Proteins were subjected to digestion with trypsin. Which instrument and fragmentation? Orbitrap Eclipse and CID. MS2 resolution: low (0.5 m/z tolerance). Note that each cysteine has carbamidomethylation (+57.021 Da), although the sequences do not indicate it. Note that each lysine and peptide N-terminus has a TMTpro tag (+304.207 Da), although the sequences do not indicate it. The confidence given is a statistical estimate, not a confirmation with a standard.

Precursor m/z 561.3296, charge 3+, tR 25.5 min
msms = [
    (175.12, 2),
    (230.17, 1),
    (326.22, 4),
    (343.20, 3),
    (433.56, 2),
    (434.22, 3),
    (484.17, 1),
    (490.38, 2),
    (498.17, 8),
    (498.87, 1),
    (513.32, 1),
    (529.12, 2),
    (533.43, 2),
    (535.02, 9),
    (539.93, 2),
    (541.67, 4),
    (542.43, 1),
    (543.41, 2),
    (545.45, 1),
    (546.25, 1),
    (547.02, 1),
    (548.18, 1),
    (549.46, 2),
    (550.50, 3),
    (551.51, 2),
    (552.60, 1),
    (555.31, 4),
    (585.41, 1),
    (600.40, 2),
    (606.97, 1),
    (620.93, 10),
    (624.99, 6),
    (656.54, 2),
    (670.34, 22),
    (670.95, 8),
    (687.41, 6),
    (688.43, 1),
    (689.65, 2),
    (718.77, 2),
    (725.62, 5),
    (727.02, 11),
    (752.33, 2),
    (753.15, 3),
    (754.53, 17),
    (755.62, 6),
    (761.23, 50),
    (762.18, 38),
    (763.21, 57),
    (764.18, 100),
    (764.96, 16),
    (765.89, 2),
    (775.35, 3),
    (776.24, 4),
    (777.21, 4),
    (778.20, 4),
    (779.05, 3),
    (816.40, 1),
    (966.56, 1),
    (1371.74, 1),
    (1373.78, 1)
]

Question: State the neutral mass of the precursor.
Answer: 1680.967 Da. Working: subtract the proton mass 1.00728 from the m/z, then multiply by 3.

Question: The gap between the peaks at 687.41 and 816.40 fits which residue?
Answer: The separation is 128.99, consistent with glutamate (E) at residue mass 129.04.

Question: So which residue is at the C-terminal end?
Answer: R = arginine.

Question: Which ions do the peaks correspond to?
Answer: 670.34 = b7^2+ or y7-17; 754.53 = b9^2+; 620.93 = b6^2+; 498.17 = b3^2+; 624.99 = y9^2+; 687.41 = y7; 541.67 = b4^2+; 326.22 = y3-17; 343.20 = y3; 434.22 = b1; 816.40 = y8; 688.43 = y7 isotope; 513.32 = y5

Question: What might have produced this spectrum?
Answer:
1. EKESSAVPAR (prob. 99%)

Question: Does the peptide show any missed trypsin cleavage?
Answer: missed=1; after K2.

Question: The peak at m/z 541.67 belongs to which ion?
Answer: m/z 541.67, ion b4^2+, the first 4 residues (EKES), charge 2+.

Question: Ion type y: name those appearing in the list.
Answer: y3, y5, y7, y8 and y9.